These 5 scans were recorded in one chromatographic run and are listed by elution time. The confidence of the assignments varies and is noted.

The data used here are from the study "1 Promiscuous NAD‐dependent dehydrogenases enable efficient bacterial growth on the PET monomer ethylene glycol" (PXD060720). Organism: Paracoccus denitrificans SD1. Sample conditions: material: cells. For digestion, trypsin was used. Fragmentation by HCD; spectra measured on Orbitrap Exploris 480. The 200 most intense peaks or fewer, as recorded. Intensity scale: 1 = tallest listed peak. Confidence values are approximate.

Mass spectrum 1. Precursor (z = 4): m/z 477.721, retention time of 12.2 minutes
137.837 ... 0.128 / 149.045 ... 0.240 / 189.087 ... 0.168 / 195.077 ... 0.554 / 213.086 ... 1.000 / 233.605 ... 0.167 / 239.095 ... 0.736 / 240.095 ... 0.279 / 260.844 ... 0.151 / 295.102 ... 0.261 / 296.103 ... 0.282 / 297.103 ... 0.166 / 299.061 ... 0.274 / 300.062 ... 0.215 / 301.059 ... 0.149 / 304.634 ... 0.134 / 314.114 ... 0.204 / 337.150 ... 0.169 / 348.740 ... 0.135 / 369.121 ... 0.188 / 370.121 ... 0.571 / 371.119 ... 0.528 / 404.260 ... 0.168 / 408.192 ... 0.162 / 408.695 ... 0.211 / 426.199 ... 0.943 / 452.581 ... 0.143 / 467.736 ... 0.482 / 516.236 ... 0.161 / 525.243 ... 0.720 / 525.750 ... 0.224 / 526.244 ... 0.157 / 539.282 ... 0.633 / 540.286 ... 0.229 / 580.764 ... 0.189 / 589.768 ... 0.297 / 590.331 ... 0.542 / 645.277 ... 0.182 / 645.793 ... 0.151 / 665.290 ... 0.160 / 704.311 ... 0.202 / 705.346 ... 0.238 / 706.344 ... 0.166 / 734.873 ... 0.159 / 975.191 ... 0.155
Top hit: unknown

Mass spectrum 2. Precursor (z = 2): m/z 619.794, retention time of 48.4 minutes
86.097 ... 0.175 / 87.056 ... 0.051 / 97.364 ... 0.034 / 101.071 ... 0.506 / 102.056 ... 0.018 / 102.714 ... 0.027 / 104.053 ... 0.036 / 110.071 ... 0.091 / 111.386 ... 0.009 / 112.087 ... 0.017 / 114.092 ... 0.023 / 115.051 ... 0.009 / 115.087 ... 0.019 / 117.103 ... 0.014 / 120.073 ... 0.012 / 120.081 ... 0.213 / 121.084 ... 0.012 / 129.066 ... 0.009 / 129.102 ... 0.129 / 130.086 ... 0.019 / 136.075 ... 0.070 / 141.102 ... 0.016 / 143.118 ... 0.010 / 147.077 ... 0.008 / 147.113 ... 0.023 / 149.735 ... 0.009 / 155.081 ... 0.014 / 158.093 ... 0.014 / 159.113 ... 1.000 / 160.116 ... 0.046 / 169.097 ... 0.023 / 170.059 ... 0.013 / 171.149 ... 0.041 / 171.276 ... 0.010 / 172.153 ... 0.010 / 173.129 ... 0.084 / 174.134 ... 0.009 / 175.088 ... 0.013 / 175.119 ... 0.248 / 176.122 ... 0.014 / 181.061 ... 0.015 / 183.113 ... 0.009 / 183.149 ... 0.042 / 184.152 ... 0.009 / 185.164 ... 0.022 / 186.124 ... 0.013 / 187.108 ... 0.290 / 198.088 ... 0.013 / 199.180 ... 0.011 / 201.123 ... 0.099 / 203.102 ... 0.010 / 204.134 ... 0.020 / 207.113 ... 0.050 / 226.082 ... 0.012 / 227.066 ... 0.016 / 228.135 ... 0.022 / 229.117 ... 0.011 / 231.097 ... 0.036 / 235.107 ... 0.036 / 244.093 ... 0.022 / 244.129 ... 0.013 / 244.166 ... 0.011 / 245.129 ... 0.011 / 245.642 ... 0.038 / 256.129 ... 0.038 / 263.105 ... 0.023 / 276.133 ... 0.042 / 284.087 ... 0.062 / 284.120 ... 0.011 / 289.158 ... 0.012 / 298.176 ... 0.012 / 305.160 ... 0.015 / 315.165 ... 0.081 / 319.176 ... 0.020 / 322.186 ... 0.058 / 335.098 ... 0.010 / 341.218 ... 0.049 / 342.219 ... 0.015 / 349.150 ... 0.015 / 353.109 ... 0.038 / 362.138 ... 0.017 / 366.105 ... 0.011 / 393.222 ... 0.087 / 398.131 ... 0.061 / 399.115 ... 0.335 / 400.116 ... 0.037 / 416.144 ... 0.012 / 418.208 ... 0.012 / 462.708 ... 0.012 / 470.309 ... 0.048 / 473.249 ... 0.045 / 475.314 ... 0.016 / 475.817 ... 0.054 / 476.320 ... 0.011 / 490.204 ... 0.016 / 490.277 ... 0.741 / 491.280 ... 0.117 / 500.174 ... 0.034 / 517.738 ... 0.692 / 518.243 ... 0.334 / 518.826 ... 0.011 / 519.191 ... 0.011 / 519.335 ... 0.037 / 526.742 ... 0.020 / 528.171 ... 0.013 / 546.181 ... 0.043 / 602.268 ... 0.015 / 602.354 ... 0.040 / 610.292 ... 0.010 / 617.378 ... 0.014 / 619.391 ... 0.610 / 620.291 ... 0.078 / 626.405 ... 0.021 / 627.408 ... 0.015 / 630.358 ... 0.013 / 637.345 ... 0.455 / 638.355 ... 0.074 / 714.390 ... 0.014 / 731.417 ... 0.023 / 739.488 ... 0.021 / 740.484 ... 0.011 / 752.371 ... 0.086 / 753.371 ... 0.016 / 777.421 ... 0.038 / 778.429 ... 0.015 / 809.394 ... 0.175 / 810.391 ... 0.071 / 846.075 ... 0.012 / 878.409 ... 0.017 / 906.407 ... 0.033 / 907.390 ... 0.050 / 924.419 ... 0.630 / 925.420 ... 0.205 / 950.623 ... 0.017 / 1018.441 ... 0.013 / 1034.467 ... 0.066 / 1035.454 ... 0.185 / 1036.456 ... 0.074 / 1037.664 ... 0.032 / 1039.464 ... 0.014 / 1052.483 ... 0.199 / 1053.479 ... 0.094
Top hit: unidentified

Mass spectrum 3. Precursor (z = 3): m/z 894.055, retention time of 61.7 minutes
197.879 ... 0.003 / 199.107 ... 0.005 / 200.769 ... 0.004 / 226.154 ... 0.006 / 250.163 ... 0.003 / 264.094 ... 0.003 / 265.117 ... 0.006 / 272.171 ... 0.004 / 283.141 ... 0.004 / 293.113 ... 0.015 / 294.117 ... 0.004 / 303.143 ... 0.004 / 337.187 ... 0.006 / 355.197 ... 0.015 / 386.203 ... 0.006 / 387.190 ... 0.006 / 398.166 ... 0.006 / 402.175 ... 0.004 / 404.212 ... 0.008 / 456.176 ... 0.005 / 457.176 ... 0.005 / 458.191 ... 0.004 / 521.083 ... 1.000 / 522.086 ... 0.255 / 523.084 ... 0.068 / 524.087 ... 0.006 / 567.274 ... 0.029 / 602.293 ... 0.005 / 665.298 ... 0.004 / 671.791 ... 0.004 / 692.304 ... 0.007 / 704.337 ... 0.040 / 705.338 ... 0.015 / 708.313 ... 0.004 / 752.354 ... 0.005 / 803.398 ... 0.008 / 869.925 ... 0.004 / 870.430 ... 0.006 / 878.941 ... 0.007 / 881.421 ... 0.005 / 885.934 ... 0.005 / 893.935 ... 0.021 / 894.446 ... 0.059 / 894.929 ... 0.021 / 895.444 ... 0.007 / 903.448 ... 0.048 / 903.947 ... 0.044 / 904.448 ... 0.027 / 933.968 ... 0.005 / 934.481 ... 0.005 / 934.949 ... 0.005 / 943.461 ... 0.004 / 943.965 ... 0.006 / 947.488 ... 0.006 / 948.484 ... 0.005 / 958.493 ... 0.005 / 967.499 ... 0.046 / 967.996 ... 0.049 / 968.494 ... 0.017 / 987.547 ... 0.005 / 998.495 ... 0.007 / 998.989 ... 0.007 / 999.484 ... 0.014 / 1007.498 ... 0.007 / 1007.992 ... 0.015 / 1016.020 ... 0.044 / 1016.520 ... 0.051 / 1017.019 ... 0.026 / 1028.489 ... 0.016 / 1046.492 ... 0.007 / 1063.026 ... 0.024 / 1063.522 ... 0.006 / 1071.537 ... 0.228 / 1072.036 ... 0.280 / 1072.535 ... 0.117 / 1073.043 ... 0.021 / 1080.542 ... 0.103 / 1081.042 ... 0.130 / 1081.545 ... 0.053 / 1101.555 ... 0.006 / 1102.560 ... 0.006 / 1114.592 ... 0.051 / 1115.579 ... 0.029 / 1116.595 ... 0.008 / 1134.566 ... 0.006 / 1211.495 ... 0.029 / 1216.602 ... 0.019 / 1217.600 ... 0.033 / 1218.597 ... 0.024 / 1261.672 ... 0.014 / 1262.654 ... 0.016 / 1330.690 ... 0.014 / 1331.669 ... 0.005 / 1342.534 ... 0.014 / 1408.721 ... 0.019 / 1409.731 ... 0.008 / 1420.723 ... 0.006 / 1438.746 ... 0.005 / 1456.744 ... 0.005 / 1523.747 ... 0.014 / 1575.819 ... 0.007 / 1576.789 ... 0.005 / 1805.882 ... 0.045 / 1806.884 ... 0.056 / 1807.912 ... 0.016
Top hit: not identified

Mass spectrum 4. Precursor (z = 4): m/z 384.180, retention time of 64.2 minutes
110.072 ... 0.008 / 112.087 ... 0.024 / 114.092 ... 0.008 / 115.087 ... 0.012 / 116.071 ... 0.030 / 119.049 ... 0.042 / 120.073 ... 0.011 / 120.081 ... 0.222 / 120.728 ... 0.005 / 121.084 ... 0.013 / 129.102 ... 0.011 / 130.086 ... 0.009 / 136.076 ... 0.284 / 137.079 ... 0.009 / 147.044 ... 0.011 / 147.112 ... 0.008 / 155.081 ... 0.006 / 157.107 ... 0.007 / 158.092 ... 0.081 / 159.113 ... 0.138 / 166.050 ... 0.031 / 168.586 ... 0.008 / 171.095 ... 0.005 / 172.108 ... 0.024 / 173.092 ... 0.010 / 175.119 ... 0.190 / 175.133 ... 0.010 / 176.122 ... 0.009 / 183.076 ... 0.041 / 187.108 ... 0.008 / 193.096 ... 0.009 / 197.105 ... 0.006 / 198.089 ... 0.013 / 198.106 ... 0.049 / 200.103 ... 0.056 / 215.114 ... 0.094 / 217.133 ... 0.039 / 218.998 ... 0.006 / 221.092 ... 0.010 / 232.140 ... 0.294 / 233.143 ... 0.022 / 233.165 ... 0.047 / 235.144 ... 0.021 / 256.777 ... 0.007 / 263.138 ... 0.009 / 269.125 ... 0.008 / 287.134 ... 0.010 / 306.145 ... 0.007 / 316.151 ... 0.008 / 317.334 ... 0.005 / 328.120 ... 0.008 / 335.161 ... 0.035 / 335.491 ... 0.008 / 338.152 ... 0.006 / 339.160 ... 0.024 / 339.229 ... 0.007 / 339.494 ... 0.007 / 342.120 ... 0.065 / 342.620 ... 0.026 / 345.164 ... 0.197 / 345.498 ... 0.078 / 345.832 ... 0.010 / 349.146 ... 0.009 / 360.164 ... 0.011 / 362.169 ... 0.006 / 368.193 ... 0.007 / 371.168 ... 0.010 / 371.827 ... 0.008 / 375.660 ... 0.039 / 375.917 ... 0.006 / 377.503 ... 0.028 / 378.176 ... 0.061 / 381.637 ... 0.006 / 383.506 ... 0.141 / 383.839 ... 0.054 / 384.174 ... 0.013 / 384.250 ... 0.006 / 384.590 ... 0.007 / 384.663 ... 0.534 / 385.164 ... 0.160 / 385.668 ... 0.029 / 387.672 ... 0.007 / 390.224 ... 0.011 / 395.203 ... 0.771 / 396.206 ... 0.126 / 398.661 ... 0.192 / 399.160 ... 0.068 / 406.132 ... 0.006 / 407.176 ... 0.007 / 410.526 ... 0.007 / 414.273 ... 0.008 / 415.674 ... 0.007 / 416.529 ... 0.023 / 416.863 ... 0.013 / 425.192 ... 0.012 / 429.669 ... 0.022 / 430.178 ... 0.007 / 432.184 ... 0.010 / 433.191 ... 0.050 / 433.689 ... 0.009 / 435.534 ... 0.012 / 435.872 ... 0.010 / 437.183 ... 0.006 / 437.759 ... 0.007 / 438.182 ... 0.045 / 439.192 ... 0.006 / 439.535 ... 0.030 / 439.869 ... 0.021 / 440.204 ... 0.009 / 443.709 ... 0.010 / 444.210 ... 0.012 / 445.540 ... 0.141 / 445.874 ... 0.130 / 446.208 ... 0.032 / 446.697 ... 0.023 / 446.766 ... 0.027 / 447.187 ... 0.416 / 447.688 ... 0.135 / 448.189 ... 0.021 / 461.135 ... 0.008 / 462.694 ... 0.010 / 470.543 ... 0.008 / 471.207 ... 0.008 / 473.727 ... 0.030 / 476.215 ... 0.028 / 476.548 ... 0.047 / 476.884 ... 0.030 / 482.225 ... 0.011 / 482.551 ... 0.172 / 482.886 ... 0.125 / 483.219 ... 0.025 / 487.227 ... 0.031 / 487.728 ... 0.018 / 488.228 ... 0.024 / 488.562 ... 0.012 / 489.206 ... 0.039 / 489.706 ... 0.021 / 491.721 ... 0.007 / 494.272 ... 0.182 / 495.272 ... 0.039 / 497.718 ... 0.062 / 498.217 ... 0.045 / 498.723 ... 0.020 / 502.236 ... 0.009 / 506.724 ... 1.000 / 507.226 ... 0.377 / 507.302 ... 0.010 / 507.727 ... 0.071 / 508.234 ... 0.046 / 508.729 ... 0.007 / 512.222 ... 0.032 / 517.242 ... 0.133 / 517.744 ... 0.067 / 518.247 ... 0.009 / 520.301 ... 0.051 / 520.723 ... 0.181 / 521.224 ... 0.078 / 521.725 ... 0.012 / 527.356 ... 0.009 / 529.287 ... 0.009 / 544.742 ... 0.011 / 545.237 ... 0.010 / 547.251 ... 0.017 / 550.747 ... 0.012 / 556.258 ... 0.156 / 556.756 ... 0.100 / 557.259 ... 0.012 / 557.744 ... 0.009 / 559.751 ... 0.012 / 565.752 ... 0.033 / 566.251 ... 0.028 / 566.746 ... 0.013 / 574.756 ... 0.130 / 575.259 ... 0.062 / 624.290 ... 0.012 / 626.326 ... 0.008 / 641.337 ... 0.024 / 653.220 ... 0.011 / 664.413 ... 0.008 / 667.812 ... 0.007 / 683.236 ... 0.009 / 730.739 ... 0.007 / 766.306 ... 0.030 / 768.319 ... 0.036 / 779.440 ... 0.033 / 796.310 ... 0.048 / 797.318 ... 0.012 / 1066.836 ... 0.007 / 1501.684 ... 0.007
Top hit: unknown

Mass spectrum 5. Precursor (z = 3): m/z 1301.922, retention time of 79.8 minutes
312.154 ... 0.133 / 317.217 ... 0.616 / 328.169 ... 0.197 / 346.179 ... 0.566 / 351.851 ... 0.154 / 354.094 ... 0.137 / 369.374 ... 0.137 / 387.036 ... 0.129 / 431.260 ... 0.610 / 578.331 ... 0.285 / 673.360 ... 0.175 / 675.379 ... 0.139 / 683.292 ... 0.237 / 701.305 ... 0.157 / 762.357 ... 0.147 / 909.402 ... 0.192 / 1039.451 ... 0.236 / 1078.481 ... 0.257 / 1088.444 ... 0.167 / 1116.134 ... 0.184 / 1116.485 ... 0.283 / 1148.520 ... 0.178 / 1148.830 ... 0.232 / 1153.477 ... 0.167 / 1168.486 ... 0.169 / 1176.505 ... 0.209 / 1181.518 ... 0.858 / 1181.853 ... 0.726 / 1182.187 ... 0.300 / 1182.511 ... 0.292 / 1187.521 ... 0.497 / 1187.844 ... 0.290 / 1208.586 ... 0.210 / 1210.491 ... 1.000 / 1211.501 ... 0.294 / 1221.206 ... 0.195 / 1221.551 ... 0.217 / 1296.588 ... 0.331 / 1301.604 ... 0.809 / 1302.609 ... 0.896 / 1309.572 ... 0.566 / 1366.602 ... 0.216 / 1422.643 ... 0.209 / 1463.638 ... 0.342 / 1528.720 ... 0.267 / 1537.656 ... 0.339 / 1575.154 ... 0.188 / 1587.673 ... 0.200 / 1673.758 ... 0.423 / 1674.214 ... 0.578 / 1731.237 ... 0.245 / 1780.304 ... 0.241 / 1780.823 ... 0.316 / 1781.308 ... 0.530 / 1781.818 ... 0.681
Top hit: no peptide assigned